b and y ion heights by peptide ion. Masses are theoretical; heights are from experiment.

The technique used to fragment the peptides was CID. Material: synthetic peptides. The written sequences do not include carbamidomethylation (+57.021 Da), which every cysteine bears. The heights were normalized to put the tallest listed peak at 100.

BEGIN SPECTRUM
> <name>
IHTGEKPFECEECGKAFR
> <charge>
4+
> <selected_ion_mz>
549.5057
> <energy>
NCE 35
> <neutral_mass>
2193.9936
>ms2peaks
175.1190,1 "y1"
193.4518,1 "y5 3+"
197.1159,1 "y3 2+"
205.1133,1 "b4 2+"
251.1503,37 "b2"
255.1414,1 "b7 3+"
261.1634,1 "y4 2+"
289.8096,8 "y7 3+"
304.1642,1 "b8 3+"
322.1874,1 "y2"
332.8238,1 "y8 3+"
347.1784,1 "b9 3+"
352.1979,3 "b3"
369.6894,17 "y6 2+"
382.2085,1 "b7 2+"
386.1673,1 "y9 3+"
393.2245,6 "y3"
400.5220,1 "b10 3+"
409.2194,1 "b4"
429.1815,1 "y10 3+"
434.2107,9 "y7 2+"
443.5362,1 "b11 3+"
455.7427,1 "b8 2+"
478.2043,1 "y11 3+"
486.5504,1 "b12 3+"
498.7320,2 "y8 2+"
510.5552,29 "y12 3+"
520.2640,5 "b9 2+"
521.3195,73 "y4"
539.8939,1 "b13 3+"
553.2535,6 "y13 3+"
558.9011,1 "b14 3+"
578.3409,12 "y5"
578.7473,12 "y9 2+"
600.2793,1 "b10 2+"
601.5994,1 "b15 3+"
625.2784,1 "b16 3+"
643.2686,100 "y10 2+"
664.8006,3 "b11 2+"
666.3569,2 "b6"
674.3012,1 "b17 3+"
694.6438,3 "y17 3+"
716.8029,8 "y11 2+"
729.3219,2 "b12 2+"
738.3716,3 "y6"
763.4097,1 "b7"
765.3292,33 "y12 2+"
809.3372,1 "b13 2+"
829.3767,5 "y13 2+"
837.8480,1 "b14 2+"
867.4141,1 "y7"
893.8980,1 "y14 2+"
910.4781,1 "b8"
922.4088,1 "y15 2+"
937.4140,1 "b16 2+"
996.4567,1 "y8"
1010.9482,1 "b17 2+"
1039.5208,1 "b9"
1041.4620,1 "y17 2+"
1156.4874,1 "y9"
1285.5300,1 "y10"
END SPECTRUM

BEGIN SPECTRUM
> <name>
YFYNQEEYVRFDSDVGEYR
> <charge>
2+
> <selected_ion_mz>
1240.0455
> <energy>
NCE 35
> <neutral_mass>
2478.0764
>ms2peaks
467.2249,1 "y3"
474.2024,1 "b3"
524.2463,4 "y4"
544.2382,1 "y9 2+"
588.2453,2 "b4"
623.3148,100 "y5"
716.3038,1 "b5"
738.3417,3 "y6"
753.3546,6 "y12 2+"
770.3488,1 "b11 2+"
817.8759,6 "y13 2+"
825.3737,72 "y7"
827.8622,2 "b12 2+"
845.3464,1 "b6"
871.3783,1 "b13 2+"
882.3972,2 "y14 2+"
928.8917,1 "b14 2+"
940.4007,9 "y8"
946.4265,3 "y15 2+"
974.3890,2 "b7"
1003.4479,5 "y16 2+"
1006.9367,1 "b16 2+"
1071.4580,1 "b17 2+"
1084.9796,5 "y17 2+"
1087.4691,16 "y9"
1137.4524,1 "b8"
1158.5138,2 "y18 2+"
1342.6385,1 "y11"
1392.6219,6 "b10"
1505.7019,5 "y12"
1539.6903,4 "b11"
1634.7445,3 "y13"
1654.7173,99 "b12"
1741.7493,2 "b13"
1763.7871,1 "y14"
1856.7762,80 "b14"
1891.8457,1 "y15"
1955.8446,3 "b15"
END SPECTRUM

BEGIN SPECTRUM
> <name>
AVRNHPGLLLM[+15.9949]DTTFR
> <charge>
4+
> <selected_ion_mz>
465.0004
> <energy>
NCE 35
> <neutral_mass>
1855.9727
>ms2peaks
171.1128,1 "b2"
175.1190,1 "y1"
212.1212,1 "y3 2+"
221.1321,1 "b4 2+"
244.8015,1 "b7 3+"
262.6450,5 "y4 2+"
289.6615,3 "b5 2+"
320.1585,2 "y5 2+"
320.1909,2 "b9 3+"
322.1874,8 "y2"
327.2139,1 "b3"
338.1879,1 "b6 2+"
357.8856,3 "b10 3+"
366.6986,3 "b7 2+"
393.6762,10 "y6 2+"
406.8974,100 "b11 3+"
423.2350,36 "y3"
423.2407,36 "b8 2+"
441.2568,3 "b4"
445.2397,77 "b12 3+"
472.9150,3 "y12 3+"
478.9222,41 "b13 3+"
479.7827,41 "b9 2+"
506.7602,20 "y8 2+"
512.6048,2 "b14 3+"
524.2827,9 "y4"
536.3247,95 "b10 2+"
561.6276,2 "b15 3+"
562.9630,5 "y14 3+"
563.3022,5 "y9 2+"
578.3157,29 "b5"
591.8130,1 "y10 2+"
609.8424,22 "b11 2+"
639.3097,28 "y5"
640.3394,10 "y11 2+"
667.3559,10 "b12 2+"
675.3685,1 "b6"
708.8688,1 "y12 2+"
717.8798,2 "b13 2+"
732.3900,1 "b7"
768.4036,4 "b14 2+"
786.3451,1 "y6"
958.5581,1 "b9"
1071.6422,1 "b10"
END SPECTRUM

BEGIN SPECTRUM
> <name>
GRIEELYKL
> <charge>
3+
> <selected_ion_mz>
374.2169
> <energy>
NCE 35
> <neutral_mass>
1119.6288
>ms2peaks
132.1019,3 "y1"
164.1106,1 "b3 2+"
212.1337,4 "y3 2+"
214.1299,7 "b2"
228.6319,10 "b4 2+"
260.1969,7 "y2"
268.6758,27 "y4 2+"
293.1532,24 "b5 2+"
327.2139,22 "b3"
333.1971,6 "y5 2+"
349.6952,58 "b6 2+"
397.7184,1 "y6 2+"
423.2602,100 "y3"
431.2269,4 "b7 2+"
454.2604,3 "y7 2+"
456.2565,15 "b4"
495.2744,13 "b8 2+"
536.3442,34 "y4"
585.2991,24 "b5"
665.3868,6 "y5"
698.3832,2 "b6"
861.4465,2 "b7"
END SPECTRUM

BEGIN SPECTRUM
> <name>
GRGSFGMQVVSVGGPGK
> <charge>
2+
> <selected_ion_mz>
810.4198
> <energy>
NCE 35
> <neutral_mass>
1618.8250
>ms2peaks
271.1513,1 "b3"
301.1870,26 "y3"
358.1833,21 "b4"
358.2085,21 "y4"
400.2372,2 "y9 2+"
411.1898,2 "b8 2+"
415.2299,65 "y5"
460.7240,3 "b9 2+"
464.2665,1 "y10 2+"
505.2518,4 "b5"
510.2582,2 "b10 2+"
514.2984,22 "y6"
553.7742,2 "b11 2+"
558.2975,3 "y12 2+"
562.2732,4 "b6"
601.3304,81 "y7"
631.8192,1 "b13 2+"
631.8317,1 "y13 2+"
660.3299,13 "b14 2+"
675.3477,2 "y14 2+"
693.3137,15 "b7"
700.3988,38 "y8"
708.8563,4 "b15 2+"
737.3670,6 "b16 2+"
781.9090,13 "y16 2+"
799.4672,16 "y9"
821.3723,16 "b8"
920.4407,41 "b9"
927.5258,11 "y10"
1019.5091,100 "b10"
1058.5663,6 "y11"
1106.5411,32 "b11"
1115.5878,16 "y12"
1205.6095,91 "b12"
1262.6310,58 "b13"
1262.6561,58 "y13"
1319.6525,76 "b14"
1349.6882,2 "y14"
1406.7097,12 "y15"
1416.7052,1 "b15"
1473.7267,19 "b16"
END SPECTRUM

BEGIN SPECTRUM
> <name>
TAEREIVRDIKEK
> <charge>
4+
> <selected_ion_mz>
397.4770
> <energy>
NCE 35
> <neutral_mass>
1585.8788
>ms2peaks
147.1128,1 "y1"
173.0921,4 "b2"
173.1163,4 "y4 3+"
202.6288,1 "y3 2+"
211.4586,1 "y5 3+"
229.6215,1 "b4 2+"
259.1708,61 "y4 2+"
263.4923,1 "y6 3+"
276.1554,2 "y2"
294.1428,1 "b5 2+"
296.5151,1 "y7 3+"
302.1347,1 "b3"
316.6843,1 "y5 2+"
319.1822,1 "b8 3+"
334.2098,1 "y8 3+"
350.6848,1 "b6 2+"
377.2240,1 "y9 3+"
404.2504,4 "y3"
429.2578,4 "y10 3+"
437.9175,1 "b11 3+"
444.2691,4 "y7 2+"
458.2358,1 "b4"
478.2696,1 "b8 2+"
480.9317,1 "b12 3+"
500.8111,2 "y8 2+"
517.3344,1 "y4"
535.7831,100 "b9 2+"
565.3324,1 "y9 2+"
587.2784,1 "b5"
592.3251,1 "b10 2+"
632.3614,1 "y5"
656.3726,1 "b11 2+"
700.3624,1 "b6"
799.4308,1 "b7"
END SPECTRUM

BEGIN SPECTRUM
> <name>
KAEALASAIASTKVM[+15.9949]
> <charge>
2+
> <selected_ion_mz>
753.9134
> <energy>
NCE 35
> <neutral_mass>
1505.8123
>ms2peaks
265.1216,8 "y2"
329.1819,5 "b3"
336.1898,1 "b7 2+"
383.2124,1 "y7 2+"
393.2166,10 "y3"
400.2191,8 "b4"
428.2504,2 "b9 2+"
463.7689,1 "b10 2+"
494.2643,15 "y4"
507.2849,5 "b11 2+"
513.3031,24 "b5"
554.3076,4 "y11 2+"
581.2963,39 "y5"
584.3402,31 "b6"
621.8563,10 "b13 2+"
652.3334,61 "y6"
654.3474,4 "y13 2+"
671.3723,100 "b7"
671.3904,100 "b14 2+"
742.4094,35 "b8"
765.4175,31 "y7"
836.4546,21 "y8"
855.4935,56 "b9"
923.4866,47 "y9"
926.5306,36 "b10"
994.5237,44 "y10"
1013.5626,21 "b11"
1107.6078,14 "y11"
1114.6102,17 "b12"
1178.6449,8 "y12"
1242.7052,19 "b13"
1307.6875,6 "y13"
1341.7737,6 "b14"
1378.7246,10 "y14"
END SPECTRUM

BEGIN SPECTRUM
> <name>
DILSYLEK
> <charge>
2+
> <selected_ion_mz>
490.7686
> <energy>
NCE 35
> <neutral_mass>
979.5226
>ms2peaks
147.1128,1 "y1"
229.1183,31 "b2"
276.1554,1 "y2"
342.2024,10 "b3"
376.7131,2 "y6 2+"
389.2395,1 "y3"
429.2344,2 "b4"
433.2551,1 "y7 2+"
552.3028,4 "y4"
592.2977,1 "b5"
639.3348,28 "y5"
705.3818,1 "b6"
752.4189,100 "y6"
834.4244,2 "b7"
865.5029,1 "y7"
END SPECTRUM

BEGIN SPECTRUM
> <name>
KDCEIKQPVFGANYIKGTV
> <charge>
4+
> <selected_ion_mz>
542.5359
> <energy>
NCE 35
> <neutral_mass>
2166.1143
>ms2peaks
219.1339,1 "y2"
244.1292,1 "b2"
259.1708,3 "y5 2+"
267.1049,1 "b4 2+"
276.1554,3 "y3"
301.4849,1 "b7 3+"
323.6469,1 "b5 2+"
333.8358,1 "b8 3+"
340.7025,6 "y6 2+"
366.8586,4 "b9 3+"
387.6944,2 "b6 2+"
397.7240,1 "y7 2+"
404.1598,21 "b3"
404.2504,21 "y4"
415.8814,5 "b10 3+"
433.2425,4 "y8 2+"
451.7237,5 "b7 2+"
458.5676,9 "b12 3+"
461.7533,5 "y9 2+"
496.5819,12 "b13 3+"
500.2500,13 "b8 2+"
517.3344,61 "y5"
533.2025,6 "b4"
545.6470,1 "y15 3+"
549.7842,35 "b9 2+"
550.9363,26 "b14 3+"
588.6310,8 "b15 3+"
588.6612,8 "y16 3+"
623.3184,28 "b10 2+"
631.3293,13 "b16 3+"
633.3481,2 "y12 2+"
646.2865,13 "b5"
650.3365,6 "b17 3+"
651.8292,50 "b11 2+"
680.3470,30 "y18 3+"
680.3978,30 "y6"
684.0190,27 "b18 3+"
687.3477,48 "b12 2+"
697.3774,2 "y13 2+"
744.3692,100 "b13 2+"
761.4248,1 "y14 2+"
774.3815,4 "b6"
794.4407,15 "y7"
825.9009,24 "b14 2+"
865.4778,1 "y8"
882.4429,19 "b15 2+"
882.4882,19 "y16 2+"
902.4400,1 "b7"
922.4993,2 "y9"
946.4904,1 "b16 2+"
962.5035,1 "y17 2+"
975.0011,1 "b17 2+"
999.4928,1 "b8"
1025.5249,1 "b18 2+"
1069.5676,1 "y10"
1098.5612,1 "b9"
1168.6361,1 "y11"
1245.6296,1 "b10"
END SPECTRUM

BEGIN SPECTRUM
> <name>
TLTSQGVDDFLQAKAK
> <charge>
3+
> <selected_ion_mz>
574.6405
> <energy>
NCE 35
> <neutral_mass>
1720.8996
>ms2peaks
209.1446,1 "y4 2+"
215.1390,6 "b2"
218.1499,1 "y2"
273.1739,1 "y5 2+"
316.1867,1 "b3"
346.2449,1 "y3"
403.2187,2 "b4"
403.2502,2 "y7 2+"
417.2820,1 "y4"
460.7636,2 "y8 2+"
518.2771,2 "y9 2+"
531.2773,2 "b5"
545.3406,2 "y5"
588.2988,1 "b6"
596.3220,5 "y11 2+"
658.4246,1 "y6"
660.3513,2 "y12 2+"
687.3672,1 "b7"
703.8674,9 "y13 2+"
754.3912,100 "y14 2+"
788.4043,1 "b15 2+"
805.4930,1 "y7"
810.9332,1 "y15 2+"
917.4211,1 "b9"
920.5200,1 "y8"
1035.5470,1 "y9"
1064.4895,1 "b10"
1134.6154,1 "y10"
1191.6368,1 "y11"
END SPECTRUM

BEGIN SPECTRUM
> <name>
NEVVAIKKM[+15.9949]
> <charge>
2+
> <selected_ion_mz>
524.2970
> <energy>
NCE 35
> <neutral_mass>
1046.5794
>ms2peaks
166.0532,6 "y1"
244.0928,48 "b2"
268.1673,1 "y4 2+"
294.1482,12 "y2"
303.6858,2 "y5 2+"
343.1612,84 "b3"
353.2200,4 "y6 2+"
402.7542,35 "y7 2+"
422.2432,24 "y3"
442.2296,18 "b4"
467.2755,7 "y8 2+"
513.2667,9 "b5"
535.3272,21 "y4"
606.3643,77 "y5"
626.3508,6 "b6"
705.4327,100 "y6"
754.4457,1 "b7"
804.5012,36 "y7"
882.5407,14 "b8"
933.5438,1 "y8"
END SPECTRUM